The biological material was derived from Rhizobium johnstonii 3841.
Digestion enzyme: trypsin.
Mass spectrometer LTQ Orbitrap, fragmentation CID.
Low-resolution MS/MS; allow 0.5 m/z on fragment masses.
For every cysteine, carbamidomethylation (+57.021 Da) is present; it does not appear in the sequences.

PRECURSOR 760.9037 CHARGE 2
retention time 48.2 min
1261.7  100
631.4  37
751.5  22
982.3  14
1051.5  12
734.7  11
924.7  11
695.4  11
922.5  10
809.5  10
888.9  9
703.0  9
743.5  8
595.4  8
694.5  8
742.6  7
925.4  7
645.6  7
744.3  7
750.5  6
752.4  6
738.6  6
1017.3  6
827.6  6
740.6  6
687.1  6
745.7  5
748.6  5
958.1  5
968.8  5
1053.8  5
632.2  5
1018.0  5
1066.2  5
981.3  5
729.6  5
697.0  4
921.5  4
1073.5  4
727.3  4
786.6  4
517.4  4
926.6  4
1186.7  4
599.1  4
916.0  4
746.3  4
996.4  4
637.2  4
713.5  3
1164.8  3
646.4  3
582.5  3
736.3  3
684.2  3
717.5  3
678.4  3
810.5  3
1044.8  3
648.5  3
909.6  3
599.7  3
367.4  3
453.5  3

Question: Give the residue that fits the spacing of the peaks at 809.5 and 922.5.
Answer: The gap equals 113.0 and corresponds to leucine or isoleucine (L/I), which has a residue mass of 113.1.

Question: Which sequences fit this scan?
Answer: MKPLELDVFLCR [99%]

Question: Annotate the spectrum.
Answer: {"595.4": "y4", "809.5": "y6", "922.5": "y7", "1051.5": "y8", "1261.7": "y10", "631.4": "y10^2+", "827.6": "b7", "926.6": "b8", "1186.7": "b10", "909.6": "b8-17", "695.4": "b6-17 or y11^2+"}

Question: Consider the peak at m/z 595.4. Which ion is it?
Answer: m/z 595.4, ion y4, the last 4 residues (FLCR), charge 1+.